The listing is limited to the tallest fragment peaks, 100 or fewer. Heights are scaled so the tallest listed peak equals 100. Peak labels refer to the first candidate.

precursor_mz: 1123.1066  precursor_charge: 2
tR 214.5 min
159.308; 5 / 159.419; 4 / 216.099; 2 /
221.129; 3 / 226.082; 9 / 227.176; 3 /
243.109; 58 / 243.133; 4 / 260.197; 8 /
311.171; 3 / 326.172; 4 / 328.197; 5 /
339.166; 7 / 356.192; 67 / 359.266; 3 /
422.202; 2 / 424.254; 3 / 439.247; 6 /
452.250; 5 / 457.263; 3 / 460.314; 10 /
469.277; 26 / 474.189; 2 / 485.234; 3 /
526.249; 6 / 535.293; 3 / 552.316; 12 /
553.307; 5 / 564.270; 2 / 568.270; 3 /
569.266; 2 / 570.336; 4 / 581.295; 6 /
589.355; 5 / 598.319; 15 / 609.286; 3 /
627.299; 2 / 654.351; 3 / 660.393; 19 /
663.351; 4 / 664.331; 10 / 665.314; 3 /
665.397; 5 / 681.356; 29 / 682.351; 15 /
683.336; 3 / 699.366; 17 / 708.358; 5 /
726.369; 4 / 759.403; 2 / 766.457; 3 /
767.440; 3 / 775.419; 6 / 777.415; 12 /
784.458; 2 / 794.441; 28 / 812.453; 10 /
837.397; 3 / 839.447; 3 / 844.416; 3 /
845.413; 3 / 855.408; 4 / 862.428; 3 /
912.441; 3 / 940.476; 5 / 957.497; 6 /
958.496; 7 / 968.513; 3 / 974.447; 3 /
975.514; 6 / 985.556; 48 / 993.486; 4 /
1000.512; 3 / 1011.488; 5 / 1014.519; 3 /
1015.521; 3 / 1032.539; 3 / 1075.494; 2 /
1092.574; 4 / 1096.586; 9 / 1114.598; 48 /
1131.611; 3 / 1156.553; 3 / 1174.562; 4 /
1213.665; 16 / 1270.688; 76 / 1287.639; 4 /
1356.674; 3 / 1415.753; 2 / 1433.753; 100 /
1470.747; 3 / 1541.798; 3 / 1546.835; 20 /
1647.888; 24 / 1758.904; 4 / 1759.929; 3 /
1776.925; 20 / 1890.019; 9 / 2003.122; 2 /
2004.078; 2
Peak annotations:
260.197 y2 +IK
359.266 y3 +V
460.314 y4 +T
589.355 y5 +E
660.393 y6 +A
775.419 y7 +D
985.556 y9 +PL
1114.598 y10 +E
1213.665 y11 +V
1270.688 y12 +G
1433.753 y13 +Y
1546.835 y14 +I
1647.888 y15 +T
1776.925 y16 +E
1890.019 y17 +L
243.109 b2 +NQ
356.192 b3 +L
469.277 b4 +L
598.319 b5 +E
699.366 b6 +T
812.453 b7 +I
975.514 b8 +Y
1032.539 b9 +G
1131.611 b10 +V
1096.586 y10-H2O
1415.753 y13-H2O
1758.904 y16-H2O
226.082 b2-NH3
339.166 b3-NH3
452.250 b4-NH3
581.295 b5-NH3
681.356 b6-H2O
794.441 b7-H2O
957.497 b8-H2O
958.496 b8-NH3
1014.519 b9-H2O
328.197 a3
784.458 a7
227.176 int. LL
243.133 int. LE
326.172 int. VEP
457.263 int. LLET
526.249 int. PLDAE
627.299 int. PLDAET
1015.521 b9-H2O M+1
Peptide call: NQLLETIYGVEPLDAETVIK
Conf.: almost certain, 99%
Alternative assignments: none close
Mods: none
Molecular formula: C101H165N23O34
Precursor error: +4.3 ppm
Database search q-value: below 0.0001
Observed mass: 2244.199 Da

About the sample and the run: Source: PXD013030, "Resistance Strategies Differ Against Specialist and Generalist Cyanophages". Sample conditions: organism: Synechococcus; treatment: cyanophage infection. Digestion enzyme: trypsin. Mass spectrometer Q Exactive, fragmentation HCD.